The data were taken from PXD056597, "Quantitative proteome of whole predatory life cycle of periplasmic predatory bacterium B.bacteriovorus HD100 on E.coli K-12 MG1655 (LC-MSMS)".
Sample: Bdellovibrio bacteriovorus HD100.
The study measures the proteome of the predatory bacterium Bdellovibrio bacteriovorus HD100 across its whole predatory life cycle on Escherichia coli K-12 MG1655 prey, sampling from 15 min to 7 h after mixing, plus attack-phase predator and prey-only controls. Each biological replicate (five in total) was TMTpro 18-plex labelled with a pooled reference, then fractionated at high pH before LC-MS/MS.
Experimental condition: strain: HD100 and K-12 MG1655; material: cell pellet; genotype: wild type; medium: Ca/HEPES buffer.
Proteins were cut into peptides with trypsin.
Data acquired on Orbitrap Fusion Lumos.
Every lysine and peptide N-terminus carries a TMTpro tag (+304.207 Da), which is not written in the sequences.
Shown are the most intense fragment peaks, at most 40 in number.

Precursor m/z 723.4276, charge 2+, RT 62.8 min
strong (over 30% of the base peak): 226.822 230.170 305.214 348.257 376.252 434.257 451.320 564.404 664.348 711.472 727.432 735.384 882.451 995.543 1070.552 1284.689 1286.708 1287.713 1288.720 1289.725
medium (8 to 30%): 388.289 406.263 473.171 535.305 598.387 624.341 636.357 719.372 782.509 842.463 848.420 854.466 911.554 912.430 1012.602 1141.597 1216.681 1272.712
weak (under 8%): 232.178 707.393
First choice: ETEAFLK, 0.99
Mods: only the fixed ones | Elemental formula: C54[13C]14H110N10[15N]4O19 | Monoisotopic mass: 1444.8423 Da | Share of listed intensity explained: 39% | Bond coverage: 6 of 6 | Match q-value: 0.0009 | Observed mass: 1444.841 Da | Order not fixed by the main ion series: none
Fragment assignments:
451.320 → y1+
882.451 → b5+
735.384 → b4+
434.257 → b1+
995.543 → b6+
564.404 → y2+
664.348 → b3+
305.214 → whole tag
711.472 → y3+
1012.602 → y6+
782.509 → y4+
535.305 → b2+
911.554 → y5+
636.357 → a3+
406.263 → a1+
707.393 → a4+
Likely also present: APMDEFK [z=2] - y2+ 598.387, b4+ 719.372, y3+ 727.432, y4+ 842.463, b5+ 848.420, y6+ 1070.552